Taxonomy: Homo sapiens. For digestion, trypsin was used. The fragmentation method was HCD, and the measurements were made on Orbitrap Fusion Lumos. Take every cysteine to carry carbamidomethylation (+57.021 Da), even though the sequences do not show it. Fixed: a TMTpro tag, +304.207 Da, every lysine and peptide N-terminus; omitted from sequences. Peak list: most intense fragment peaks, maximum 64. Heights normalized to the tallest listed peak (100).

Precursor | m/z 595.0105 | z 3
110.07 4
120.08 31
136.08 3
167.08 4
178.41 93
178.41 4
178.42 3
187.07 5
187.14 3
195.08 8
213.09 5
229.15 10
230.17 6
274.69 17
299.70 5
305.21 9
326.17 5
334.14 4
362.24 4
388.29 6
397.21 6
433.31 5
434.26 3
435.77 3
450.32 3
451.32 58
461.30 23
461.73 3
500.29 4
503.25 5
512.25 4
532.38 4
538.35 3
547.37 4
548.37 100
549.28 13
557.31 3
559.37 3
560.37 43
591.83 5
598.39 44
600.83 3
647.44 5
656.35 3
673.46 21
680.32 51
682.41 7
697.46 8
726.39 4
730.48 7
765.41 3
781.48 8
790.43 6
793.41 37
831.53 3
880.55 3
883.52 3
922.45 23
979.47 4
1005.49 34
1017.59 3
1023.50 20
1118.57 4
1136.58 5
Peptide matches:
1. EDMLETLVPK - 99%
Mods: only the fixed ones
Mass error: +0.1 ppm
Intensity explained: 46%
Bond coverage: 9 of 9
Observed mass: 1782.010 Da
Ion assignments: 274.69 y(2)^2 | 305.21 tag ion | 433.31 y(1)-H2O | 434.26 b(1) | 451.32 y(1) | 548.37 y(2) | 549.28 b(2) | 647.44 y(3) | 680.32 b(3) | 765.41 a(4) | 793.41 b(4) | 922.45 b(5) | 1005.49 b(6)-H2O | 1023.50 b(6) | 1118.57 b(7)-H2O | 1136.58 b(7)